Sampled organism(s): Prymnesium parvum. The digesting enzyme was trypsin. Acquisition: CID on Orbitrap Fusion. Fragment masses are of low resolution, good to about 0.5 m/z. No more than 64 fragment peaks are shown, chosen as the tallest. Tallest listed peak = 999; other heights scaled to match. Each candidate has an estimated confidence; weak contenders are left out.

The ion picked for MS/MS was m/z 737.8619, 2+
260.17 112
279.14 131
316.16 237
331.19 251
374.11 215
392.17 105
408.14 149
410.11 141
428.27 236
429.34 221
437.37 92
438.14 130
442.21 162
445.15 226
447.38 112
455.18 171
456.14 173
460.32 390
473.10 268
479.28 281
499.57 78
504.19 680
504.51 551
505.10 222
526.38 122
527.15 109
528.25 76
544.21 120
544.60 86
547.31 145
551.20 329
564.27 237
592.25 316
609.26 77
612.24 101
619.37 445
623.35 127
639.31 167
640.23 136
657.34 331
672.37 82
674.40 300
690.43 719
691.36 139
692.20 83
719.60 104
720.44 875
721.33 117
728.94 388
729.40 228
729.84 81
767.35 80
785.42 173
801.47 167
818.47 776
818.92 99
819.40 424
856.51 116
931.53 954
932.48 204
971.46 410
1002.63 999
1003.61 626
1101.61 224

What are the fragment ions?
m/z 447.38: y4
m/z 504.19: y5
m/z 619.37: y6
m/z 690.43: y7
m/z 818.47: y8
m/z 931.53: y9
m/z 1002.63: y10
m/z 1101.61: y11
m/z 551.20: y11^2+
m/z 609.26: y12^2+
m/z 374.11: b4
m/z 473.10: b5
m/z 544.21: b6
m/z 657.34: b7
m/z 785.42: b8
m/z 856.51: b9
m/z 971.46: b10
m/z 672.37: y7-H2O
m/z 801.47: y8-NH3
m/z 455.18: b5-H2O
m/z 456.14: b5-NH3
m/z 639.31: b7-H2O
m/z 767.35: b8-H2O
m/z 445.15: a5
m/z 728.94: parent-H2O^2+
m/z 691.36: y7 isotope
m/z 932.48: y9 isotope
m/z 1003.61: y10 isotope

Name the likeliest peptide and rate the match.
GSNDVALQADGSGKR, probability 0.99